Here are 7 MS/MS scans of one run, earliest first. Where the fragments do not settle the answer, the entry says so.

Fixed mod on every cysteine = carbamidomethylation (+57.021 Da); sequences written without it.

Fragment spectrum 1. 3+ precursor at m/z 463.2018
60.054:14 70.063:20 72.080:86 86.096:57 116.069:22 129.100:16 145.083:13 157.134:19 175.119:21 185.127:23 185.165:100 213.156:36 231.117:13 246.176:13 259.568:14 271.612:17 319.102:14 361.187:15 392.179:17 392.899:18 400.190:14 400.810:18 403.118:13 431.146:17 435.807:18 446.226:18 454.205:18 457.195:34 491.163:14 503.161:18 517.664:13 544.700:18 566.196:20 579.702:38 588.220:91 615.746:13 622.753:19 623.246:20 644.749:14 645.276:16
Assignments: no assignments
Likeliest peptide: unassigned
Precursor neutral mass: 1386.584 Da

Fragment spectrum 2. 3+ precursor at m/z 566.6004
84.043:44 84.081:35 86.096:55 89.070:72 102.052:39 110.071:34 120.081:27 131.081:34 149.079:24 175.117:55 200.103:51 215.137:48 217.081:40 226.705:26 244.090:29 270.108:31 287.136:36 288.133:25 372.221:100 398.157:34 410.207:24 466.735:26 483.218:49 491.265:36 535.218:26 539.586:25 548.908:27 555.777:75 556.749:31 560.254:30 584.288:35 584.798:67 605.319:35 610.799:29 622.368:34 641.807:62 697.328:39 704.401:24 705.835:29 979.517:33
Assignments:
- 372.221: y(4)
- 555.777: y(10)^2
- 641.807: y(12)^2
- 86.096: immonium L/I
- 84.043: immonium E-H2O
- 217.081: b(2)
- 102.052: a(1)
- 697.328: y(13)-NH3^2
- 287.136: internal-SAQ
- 84.081: immonium K-NH3
- 584.288: y(11)^2
- 622.368: y(6)
- 110.071: immonium H
- 979.517: y(9)
- 270.108: b(3)-H2O
- 705.835: y(13)^2
Likeliest peptide: ESAQDGMS[Formyl]IELHPGAK [fairly high]
Modified residues: formylation on S8
Precursor mass error: +4.0 ppm
Protein: C4-dicarboxylate ABC transporter substrate-binding protein (imp, I3R8S8)
Protein positions: 317-332
Precursor neutral mass: 1696.779 Da

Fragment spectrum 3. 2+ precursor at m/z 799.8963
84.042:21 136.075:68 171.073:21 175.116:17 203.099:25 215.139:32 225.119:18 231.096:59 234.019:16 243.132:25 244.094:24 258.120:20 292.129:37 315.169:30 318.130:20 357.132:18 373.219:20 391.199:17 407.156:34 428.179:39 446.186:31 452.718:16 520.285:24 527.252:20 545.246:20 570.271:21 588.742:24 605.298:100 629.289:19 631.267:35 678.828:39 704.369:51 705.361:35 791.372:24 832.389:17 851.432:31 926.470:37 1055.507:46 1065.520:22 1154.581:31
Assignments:
- 605.298: y(5)
- 136.075: immonium Y
- 704.369: y(6)
- 678.828: y(11)^2
- 631.267: b(5)-H2O
- 407.156: internal-YQD
- 215.139: a(2)
- 851.432: y(7)
- 243.132: b(2)
- 791.372: p-NH3^2
- 1065.520: y(9)
- 225.119: b(2)-H2O
- 175.116: y(1)
Likeliest peptide: ELYQDVFVGDK[Carbamyl]SR [medium]
Precursor neutral mass: 1597.778 Da

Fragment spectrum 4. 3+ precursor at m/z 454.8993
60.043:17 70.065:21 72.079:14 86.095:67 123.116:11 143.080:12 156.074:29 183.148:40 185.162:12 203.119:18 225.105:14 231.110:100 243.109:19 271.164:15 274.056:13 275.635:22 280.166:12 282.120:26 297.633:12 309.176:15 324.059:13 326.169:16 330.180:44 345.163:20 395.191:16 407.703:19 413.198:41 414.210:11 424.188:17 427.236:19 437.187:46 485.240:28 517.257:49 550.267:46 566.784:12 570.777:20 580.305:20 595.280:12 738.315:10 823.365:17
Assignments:
- 231.110: b(2)
- 86.095: immonium L/I
- 517.257: y(10)^2
- 437.187: y(4)
- 550.267: y(5)
- 330.180: b(3)
- 413.198: internal-PLSD
- 156.074: y(1)
- 282.120: internal-GHS
- 275.635: y(5)^2
- 70.065: immonium P
- 243.109: y(2)
- 427.236: b(4)
- 203.119: a(2)
- 60.043: immonium S
- 823.365: y(8)
- 72.079: immonium V
- 566.784: y(11)^2
Likeliest peptide: [Delta:H(2)C(2)]-FGVPLSDALGHSH [fairly high]
Modified residues: an acetaldehyde adduct on the N-terminus
Precursor mass error: +2.4 ppm
Protein: Uncharacterized protein (HFX_1000, I3R3A8)
Protein positions: 82-94
Precursor neutral mass: 1361.676 Da

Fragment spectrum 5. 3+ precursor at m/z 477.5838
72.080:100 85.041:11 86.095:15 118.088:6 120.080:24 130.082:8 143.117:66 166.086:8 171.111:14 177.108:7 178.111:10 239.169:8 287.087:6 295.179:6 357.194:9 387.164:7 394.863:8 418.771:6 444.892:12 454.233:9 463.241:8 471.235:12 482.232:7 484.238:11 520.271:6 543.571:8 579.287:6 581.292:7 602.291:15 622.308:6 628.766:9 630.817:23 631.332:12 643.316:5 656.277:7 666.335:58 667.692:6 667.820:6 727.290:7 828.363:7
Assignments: no assignments
Likeliest peptide: unidentified
Precursor neutral mass: 1429.730 Da

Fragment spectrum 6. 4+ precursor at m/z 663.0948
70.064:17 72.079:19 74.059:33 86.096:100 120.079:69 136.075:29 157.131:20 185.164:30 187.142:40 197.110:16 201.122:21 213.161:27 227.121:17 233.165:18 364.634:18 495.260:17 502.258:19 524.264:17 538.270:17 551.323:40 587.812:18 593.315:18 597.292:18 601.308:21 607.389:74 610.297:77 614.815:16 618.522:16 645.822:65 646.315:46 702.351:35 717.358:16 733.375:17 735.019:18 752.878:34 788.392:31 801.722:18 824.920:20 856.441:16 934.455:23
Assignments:
- 86.096: immonium L/I
- 610.297: y(11)^2
- 120.079: immonium F
- 645.822: y(12)^2
- 702.351: y(13)^2
- 752.878: y(14)^2
- 74.059: immonium T
- 788.392: y(15)^2
- 185.164: a(2)
- 213.161: b(2)
- 934.455: y(8)
- 502.258: b(9)^2
- 72.079: immonium V
- 524.264: y(9)^2
- 614.815: b(12)-H2O^2
- 856.441: b(8)
Likeliest peptide: LVAQGK[Carbamyl]TDFAATLAGDIFAHFEGAR [very low]
Precursor neutral mass: 2648.350 Da

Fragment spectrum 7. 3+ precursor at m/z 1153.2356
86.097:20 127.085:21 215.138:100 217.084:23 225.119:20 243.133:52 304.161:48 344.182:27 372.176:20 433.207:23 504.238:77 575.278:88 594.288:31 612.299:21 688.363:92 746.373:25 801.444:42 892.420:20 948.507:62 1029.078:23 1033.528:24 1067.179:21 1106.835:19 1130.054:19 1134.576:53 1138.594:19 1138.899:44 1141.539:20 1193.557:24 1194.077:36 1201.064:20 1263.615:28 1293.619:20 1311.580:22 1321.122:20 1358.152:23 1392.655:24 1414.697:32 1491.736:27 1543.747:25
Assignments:
- 215.138: a(2)
- 688.363: y(6)
- 575.278: y(5)
- 504.238: y(4)
- 948.507: y(8)
- 1134.576: y(10)
- 243.133: b(2)
- 304.161: y(2)
- 801.444: y(7)
- 1414.697: y(25)^2
- 1263.615: y(11)
- 344.182: a(3)
- 1491.736: y(13)
- 746.373: y(13)^2
- 1543.747: y(27)^2
- 1193.557: y(21)^2
- 1392.655: y(12)
- 1033.528: b(18)^2
- 1358.152: y(24)^2
- 433.207: y(3)
- 612.299: b(5)-H2O
- 86.097: immonium L/I
- 1293.619: y(23)^2
- 372.176: b(3)
- 225.119: b(2)-H2O
Likeliest peptide: ELESK[Carbamyl]LETVESELHDIAVEEGEFLLAAEER [fairly high]
Modified residues: carbamylation on K5
Precursor mass error: +1.9 ppm
Protein: A-type ATP synthase subunit I (atpI, I3R1C6)
Protein positions: 228-257
Precursor neutral mass: 3456.685 Da

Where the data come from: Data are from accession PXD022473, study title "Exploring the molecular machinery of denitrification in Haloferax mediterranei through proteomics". Species of origin: Haloferax mediterranei ATCC 33500. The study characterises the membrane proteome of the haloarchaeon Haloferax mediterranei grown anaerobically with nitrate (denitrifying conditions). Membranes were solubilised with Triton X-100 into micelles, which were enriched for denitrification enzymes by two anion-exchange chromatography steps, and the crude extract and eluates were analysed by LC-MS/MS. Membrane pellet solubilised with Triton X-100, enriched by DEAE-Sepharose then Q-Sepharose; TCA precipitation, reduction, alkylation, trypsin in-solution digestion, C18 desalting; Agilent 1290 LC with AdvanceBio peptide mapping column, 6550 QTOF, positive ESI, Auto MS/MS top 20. Sample conditions: strain: R-4 (ATCC 33500); material: membrane fraction (detergent micelles); genotype: wild type; treatment: anaerobic with 50 mM nitrate (denitrifying); time: 6 days anaerobic incubation; medium: 20% salt water with 0.5% yeast extract; extract: Triton X-100 solubilised membrane proteins; method: reversed-phase peptide LC, positive ESI QTOF, Auto MS/MS. The digesting enzyme was trypsin. The fragments were produced by CID.